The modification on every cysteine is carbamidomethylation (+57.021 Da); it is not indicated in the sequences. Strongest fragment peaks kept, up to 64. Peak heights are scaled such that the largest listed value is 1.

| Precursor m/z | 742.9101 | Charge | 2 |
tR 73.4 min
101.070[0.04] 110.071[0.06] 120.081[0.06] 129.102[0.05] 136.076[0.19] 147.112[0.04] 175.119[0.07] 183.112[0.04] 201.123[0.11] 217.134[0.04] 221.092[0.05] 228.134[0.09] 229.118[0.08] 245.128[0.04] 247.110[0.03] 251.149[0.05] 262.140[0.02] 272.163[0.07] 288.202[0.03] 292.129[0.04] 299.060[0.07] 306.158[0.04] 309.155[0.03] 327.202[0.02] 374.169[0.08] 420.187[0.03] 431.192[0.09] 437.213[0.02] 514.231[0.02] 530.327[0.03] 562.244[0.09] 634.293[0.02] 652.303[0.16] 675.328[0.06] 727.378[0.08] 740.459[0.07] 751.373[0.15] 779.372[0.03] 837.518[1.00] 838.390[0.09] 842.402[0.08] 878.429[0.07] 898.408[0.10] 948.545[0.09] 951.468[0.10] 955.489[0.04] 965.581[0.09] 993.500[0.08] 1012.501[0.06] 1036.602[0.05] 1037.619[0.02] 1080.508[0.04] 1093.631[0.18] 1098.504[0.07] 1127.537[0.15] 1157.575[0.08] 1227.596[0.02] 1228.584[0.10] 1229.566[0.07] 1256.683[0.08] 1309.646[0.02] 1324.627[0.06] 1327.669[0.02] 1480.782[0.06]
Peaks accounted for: 175.12: y1+, 288.20: y2+, 530.33: y4+, 740.46: y6+, 837.52: y7+, 965.58: y8+, 1036.60: y9+, 1093.63: y10+, 1256.68: y11+, 229.12: b2+, 842.40: b8+, 955.49: b9+, 948.55: y8-NH3+, 374.17: b3-H2O+, 431.19: b4-H2O+, 201.12: a2+, 221.09: internal-YG, 292.13: internal-YGA, 420.19: internal-YGAQ, 101.07: imm. Q, 136.08: imm. Y
Call: EVYGAQPPLELLR
ID confidence: 0.99
Runners-up: none close
PTMs: none
Monoisotopic mass: 1483.8035 Da
Mass error: +1.5 ppm
Explained intensity: 49%
Cleavages seen: 10 of 12
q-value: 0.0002
Protein's organism: Drosophila melanogaster
Neutral mass: 1483.806 Da
Residues the ladder does not order: E1-V2, E10-L11

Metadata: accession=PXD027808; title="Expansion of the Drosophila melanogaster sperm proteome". Taxon: Drosophila melanogaster. Experimental condition: strain: w1118; material: sperm from seminal vesicles; time: 7 days old; medium: cornmeal medium. The peptides come from proteins digested with trypsin. Source instrument: Q Exactive.